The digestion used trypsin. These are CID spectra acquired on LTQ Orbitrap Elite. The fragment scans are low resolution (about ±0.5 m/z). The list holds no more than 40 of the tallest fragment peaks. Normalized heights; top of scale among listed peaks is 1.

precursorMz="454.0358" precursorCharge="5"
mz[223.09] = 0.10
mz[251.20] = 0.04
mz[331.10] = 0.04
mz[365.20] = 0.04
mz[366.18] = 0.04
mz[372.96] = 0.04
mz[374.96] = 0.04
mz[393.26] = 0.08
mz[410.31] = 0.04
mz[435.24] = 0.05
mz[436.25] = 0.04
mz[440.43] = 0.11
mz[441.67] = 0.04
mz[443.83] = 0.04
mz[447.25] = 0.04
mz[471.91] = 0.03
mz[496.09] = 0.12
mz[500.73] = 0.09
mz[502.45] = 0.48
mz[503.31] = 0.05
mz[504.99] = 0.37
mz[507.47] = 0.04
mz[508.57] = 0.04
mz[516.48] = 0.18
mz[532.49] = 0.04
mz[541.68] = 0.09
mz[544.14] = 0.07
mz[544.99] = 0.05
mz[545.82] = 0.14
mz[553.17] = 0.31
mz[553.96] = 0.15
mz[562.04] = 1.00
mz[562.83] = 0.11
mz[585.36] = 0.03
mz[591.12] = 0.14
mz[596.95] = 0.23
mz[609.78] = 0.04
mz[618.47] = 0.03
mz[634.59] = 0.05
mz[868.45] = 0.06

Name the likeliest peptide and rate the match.
SYDLFKNYLNEYEKKSPK
Confidence: confident

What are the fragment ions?
y3: 331.10
y7²⁺: 440.43
y9²⁺: 562.04
y10²⁺: 618.47
y14³⁺: 596.95
b2: 251.20
b7: 868.45
b8²⁺: 516.48
a2: 223.09
y8²⁺ or y12³⁺: 504.99

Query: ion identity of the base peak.
m/z: 562.04 | Ion: y9²⁺ | Description: the last 9 residues (NEYEKKSPK), charge 2+